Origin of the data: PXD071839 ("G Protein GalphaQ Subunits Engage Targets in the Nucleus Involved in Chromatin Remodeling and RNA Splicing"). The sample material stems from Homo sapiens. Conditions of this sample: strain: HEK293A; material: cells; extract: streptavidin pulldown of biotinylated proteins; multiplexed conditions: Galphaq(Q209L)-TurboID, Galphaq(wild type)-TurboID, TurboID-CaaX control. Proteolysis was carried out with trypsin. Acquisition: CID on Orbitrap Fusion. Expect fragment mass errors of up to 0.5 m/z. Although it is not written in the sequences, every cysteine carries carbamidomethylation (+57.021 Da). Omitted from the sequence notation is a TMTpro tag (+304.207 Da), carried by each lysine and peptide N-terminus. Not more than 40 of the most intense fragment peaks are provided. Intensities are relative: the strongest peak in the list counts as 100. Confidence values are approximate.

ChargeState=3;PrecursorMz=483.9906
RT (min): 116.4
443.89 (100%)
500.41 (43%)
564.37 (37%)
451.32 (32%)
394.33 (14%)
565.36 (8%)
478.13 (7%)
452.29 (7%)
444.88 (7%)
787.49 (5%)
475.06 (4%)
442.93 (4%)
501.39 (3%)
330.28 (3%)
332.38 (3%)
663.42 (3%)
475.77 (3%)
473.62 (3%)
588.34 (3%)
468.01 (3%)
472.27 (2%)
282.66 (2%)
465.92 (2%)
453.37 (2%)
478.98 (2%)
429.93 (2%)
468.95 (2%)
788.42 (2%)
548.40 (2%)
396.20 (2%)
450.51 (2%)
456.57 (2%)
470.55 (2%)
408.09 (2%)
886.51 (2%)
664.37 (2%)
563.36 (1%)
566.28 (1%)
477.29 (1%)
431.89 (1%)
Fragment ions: y2++ = 282.66; b4++ = 330.28; y3++ = 332.38; b5++ = 394.33; b6++ = 443.89; y1 = 451.32; y1 isotope = 452.29; b7++ = 500.41; y2 = 564.37; y2 isotope = 565.36; b3 = 588.34; y3 = 663.42; y3 isotope = 664.37; b5 = 787.49; b5 isotope = 788.42; b6 = 886.51
Proposed peptide: ALVAQVIK
ID confidence: confident, 99%
Modifications: only the fixed ones
Elemental formula: C55[13C]14H122N12[15N]4O16
Calculated monoisotopic mass: 1448.9576 Da
Precursor mass error: -5.2 ppm
Explained intensity: 81%
Bond coverage: 5 of 7
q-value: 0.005
Source protein: Bridge-like lipid transfer protein family member 2 (BLTP2, Q14667)
Location: 2171-2178
Taxon: Homo sapiens
Observed mass: 1448.950 Da